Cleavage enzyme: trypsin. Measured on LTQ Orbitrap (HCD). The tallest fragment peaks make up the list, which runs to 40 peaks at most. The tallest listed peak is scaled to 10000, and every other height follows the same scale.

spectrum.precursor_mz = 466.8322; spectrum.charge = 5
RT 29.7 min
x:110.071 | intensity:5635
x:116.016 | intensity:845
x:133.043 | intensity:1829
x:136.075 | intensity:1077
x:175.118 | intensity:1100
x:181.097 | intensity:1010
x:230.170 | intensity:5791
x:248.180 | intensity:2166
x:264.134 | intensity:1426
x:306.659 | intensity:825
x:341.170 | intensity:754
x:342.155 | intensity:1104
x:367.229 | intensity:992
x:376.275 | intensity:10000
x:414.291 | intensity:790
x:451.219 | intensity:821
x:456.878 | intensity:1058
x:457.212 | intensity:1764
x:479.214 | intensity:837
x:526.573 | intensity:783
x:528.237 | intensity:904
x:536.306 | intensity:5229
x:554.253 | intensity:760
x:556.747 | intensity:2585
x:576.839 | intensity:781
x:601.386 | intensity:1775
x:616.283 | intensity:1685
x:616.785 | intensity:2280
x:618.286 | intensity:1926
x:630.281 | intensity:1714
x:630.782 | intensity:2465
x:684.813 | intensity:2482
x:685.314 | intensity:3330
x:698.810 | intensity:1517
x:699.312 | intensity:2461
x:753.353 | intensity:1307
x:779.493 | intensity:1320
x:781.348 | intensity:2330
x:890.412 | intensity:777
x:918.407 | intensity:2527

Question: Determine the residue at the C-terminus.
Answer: K, lysine.

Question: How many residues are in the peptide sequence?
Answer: Peptide length = 15 residues.

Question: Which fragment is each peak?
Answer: 376.275 = y1 | 230.170 = tag ion | 110.071 = imm(H) | 536.306 = y2 | 556.747 = b7^2 | 918.407 = b5 | 630.782 = b8^2+i | 699.312 = b9^2+i | 781.348 = b4 | 618.286 = b3 | 133.043 = imm(C(cam)) | 630.281 = b8^2 | 698.810 = b9^2 | 753.353 = a4 | 342.155 = int. HGF | 136.075 = imm(Y) | 528.237 = b6^2 | 479.214 = int. HHGF | 890.412 = a5

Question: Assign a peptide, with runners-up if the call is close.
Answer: [+229.1629]-NC[+57.0215]NYHHGFHPTTVC[+57.0215]K[+229.1629] 99%

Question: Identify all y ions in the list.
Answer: y1 and y2.

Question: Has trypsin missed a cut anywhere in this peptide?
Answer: None present.

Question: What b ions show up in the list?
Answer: b3, b4, b5, b6, b7, b8 and b9.